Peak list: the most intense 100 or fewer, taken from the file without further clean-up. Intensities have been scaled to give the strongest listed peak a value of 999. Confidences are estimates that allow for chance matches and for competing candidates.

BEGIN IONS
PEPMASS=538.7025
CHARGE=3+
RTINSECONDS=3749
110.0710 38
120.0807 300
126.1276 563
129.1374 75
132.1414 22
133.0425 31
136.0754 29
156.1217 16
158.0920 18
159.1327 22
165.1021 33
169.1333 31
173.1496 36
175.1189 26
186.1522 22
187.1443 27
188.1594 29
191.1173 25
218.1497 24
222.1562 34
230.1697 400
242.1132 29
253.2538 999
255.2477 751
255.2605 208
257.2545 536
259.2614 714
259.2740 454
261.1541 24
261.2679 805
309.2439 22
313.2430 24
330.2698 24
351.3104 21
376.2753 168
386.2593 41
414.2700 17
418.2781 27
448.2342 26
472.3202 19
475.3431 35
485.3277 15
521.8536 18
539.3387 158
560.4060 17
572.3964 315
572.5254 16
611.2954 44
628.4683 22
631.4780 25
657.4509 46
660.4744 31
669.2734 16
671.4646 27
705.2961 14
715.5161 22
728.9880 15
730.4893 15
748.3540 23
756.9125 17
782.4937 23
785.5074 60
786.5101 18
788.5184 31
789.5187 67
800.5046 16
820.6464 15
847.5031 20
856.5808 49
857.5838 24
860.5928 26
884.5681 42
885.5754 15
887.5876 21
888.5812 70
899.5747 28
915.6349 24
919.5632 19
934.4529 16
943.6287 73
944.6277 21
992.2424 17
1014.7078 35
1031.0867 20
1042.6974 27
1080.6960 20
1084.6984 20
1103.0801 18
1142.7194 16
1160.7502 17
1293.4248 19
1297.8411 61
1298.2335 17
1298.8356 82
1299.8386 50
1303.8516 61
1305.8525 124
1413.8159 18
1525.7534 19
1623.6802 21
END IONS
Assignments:
126.1276 → tag reporter
129.1374 → tag reporter
230.1697 → tag ion
330.2698 → a_1
376.2753 → y_1
472.3202 → b_4++
475.3431 → y_2
521.8536 → b_5++
572.3964 → y_3
671.4646 → y_4
715.5161 → b_2
782.4937 → y_5-H2O
800.5046 → y_5
899.5747 → y_6
915.6349 → a_4
943.6287 → b_4
944.6277 → b_4 iso1
1014.7078 → a_5
1042.6974 → b_5
Peptide matches:
  K[TMT6plex]K[TMT6plex]VEVPVK[TMT6plex] [more likely than not]
  [TMT6plex]-KK[TMT6plex]VEVPVK[TMT6plex] [less likely]
The doubt is over which residue is modified.
Species: Mytilus galloprovincialis
Neutral mass: 1613.086 Da

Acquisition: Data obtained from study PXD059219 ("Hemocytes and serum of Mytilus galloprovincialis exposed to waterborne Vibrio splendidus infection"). The sample derives from Mytilus galloprovincialis. Recorded for this sample: run type: fraction series; material: hemocytes; tmt mix: 5 control and 5 Vibrio splendidus infected pools; fraction: high pH fraction 6. Enzyme: trypsin. Data were collected on LTQ Orbitrap Elite.